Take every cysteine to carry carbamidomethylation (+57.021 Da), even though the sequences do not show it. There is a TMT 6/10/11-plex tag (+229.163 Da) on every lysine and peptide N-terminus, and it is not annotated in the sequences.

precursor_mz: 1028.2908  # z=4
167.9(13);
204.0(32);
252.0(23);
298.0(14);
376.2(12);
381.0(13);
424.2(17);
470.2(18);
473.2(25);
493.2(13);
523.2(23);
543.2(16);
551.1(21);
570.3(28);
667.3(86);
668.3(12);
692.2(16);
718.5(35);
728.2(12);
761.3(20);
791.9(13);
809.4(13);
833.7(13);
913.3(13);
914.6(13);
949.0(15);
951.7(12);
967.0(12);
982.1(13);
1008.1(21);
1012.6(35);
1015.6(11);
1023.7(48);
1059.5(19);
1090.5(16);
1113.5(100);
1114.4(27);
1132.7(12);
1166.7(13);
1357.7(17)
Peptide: no reliable match
Observed mass: 4109.134 Da

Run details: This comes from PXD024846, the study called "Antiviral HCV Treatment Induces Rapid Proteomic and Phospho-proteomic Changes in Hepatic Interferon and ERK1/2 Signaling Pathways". The sample analysed here came from Homo sapiens. Conditions of this sample: material: liver biopsy; clinical group: chronic hepatitis C virus infection; treatment: before and after direct-acting antiviral therapy mixed in TMT plex. Instrument of acquisition: Orbitrap Fusion. MS2 resolution: low (0.5 m/z tolerance).